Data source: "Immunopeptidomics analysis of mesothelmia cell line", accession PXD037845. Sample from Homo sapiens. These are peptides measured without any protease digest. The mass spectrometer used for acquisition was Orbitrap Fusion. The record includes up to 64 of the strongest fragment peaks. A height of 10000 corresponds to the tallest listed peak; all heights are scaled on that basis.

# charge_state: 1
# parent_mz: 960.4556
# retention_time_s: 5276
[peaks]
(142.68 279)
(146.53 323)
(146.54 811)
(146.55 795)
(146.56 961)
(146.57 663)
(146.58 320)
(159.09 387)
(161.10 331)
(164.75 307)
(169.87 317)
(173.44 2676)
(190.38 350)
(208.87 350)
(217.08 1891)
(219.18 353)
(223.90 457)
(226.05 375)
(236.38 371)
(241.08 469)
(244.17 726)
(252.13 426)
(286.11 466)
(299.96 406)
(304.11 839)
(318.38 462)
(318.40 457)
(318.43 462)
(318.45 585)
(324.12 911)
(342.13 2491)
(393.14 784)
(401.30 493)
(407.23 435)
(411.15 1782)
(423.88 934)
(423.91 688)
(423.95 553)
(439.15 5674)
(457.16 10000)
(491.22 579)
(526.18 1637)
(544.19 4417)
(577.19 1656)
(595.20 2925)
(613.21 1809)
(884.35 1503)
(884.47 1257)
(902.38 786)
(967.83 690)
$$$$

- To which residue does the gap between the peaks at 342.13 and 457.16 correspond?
  The gap is 115.03, which matches aspartate (D), residue mass 115.03.

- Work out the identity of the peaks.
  {"241.08": "b2 +(-17.03)-QE", "342.13": "b3 +T", "457.16": "b4 +D", "544.19": "b5 +S", "439.15": "b4-H2O", "526.18": "b5-H2O", "613.21": "b6-H2O", "217.08": "int TD", "286.11": "int TDS-H2O", "304.11": "int TDS"}

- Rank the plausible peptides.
  1) (-17.03)-QETDSSLVV 98%

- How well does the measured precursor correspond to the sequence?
  The calculated m/z equals 960.4520; accordingly, the error equals +3.7 ppm.

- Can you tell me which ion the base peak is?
  m/z 457.16 is identified as b4, representing the first 4 residues (QETD), charge 1+.

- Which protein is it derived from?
  Box C/D snoRNA protein 1 (ZNHIT6, Q9NWK9), residues 119 to 127.

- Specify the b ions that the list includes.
  b2, b3, b4 and b5.